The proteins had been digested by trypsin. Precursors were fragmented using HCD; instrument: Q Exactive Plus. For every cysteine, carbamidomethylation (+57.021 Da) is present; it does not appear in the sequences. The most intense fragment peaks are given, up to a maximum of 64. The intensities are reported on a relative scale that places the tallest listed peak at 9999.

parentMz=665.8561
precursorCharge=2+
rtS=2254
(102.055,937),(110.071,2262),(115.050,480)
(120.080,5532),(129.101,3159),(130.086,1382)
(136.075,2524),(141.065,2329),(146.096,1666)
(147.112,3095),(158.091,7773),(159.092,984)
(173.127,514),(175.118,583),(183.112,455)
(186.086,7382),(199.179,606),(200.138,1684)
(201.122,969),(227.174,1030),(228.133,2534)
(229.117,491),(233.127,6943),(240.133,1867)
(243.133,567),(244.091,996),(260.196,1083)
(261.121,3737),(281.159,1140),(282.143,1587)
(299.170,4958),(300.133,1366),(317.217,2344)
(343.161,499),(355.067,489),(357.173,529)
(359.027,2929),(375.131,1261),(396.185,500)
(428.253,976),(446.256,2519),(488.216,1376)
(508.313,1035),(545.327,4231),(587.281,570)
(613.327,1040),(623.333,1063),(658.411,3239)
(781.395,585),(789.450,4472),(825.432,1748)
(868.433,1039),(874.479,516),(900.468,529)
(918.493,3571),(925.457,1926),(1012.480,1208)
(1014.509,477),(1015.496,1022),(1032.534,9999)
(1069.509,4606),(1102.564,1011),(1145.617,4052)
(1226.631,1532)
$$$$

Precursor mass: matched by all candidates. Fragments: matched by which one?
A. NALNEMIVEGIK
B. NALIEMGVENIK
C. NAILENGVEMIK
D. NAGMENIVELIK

A, peptide NALNEMIVEGIK. b and y ions that find a matching peak: 12 for A, 6 for B, 6 for C and 4 for D.

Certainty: almost certain, 99%
Assigned peaks:
102.06  imm(E)
129.10  y1-H2O+
130.09  y1-NH3+
147.11  y1+
158.09  a2+
186.09  b2+
200.14  internal LN-CO
201.12  internal VE-CO
228.13  internal LN
229.12  internal VE
244.09  internal NE
260.20  y2+
281.16  b3-H2O+
282.14  b3-NH3+
299.17  b3+
317.22  y3+
357.17  internal LNE
375.13  internal NEM
396.19  b4-NH3+
428.25  y4-H2O+
446.26  y4+
488.22  internal LNEM
545.33  y5+
658.41  y6+
789.45  y7+
918.49  y8+
1032.53  y9+
1145.62  y10+